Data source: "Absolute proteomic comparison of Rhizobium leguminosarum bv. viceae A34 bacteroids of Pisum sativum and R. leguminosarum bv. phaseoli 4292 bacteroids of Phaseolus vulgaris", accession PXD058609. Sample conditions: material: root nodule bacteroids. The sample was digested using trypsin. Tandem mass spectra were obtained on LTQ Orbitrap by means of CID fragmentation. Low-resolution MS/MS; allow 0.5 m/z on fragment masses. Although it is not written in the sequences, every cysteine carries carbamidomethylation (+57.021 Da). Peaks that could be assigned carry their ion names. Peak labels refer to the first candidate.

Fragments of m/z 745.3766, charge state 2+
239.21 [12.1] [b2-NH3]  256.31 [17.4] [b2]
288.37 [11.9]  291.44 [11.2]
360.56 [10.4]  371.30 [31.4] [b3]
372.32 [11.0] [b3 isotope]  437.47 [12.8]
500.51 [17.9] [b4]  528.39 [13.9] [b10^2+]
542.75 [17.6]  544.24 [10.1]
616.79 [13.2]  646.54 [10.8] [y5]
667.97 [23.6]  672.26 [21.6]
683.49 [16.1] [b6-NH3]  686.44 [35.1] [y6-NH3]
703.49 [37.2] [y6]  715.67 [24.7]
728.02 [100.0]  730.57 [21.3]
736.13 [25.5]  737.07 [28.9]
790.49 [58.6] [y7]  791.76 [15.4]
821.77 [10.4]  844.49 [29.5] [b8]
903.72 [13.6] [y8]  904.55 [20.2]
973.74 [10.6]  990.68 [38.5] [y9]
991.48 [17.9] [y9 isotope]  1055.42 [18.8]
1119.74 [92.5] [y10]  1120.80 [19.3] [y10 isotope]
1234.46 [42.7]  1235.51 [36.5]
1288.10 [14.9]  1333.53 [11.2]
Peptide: VRDESISGPNPYR
ID confidence: 0.99
Error: +4.4 ppm; Share of listed intensity explained: 48%; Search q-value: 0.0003; From protein: Glutathione-dependent peroxiredoxin (GGE66_006469, A0A7W9ZZ10); Residues: 16-28; Neutral mass: 1488.739 Da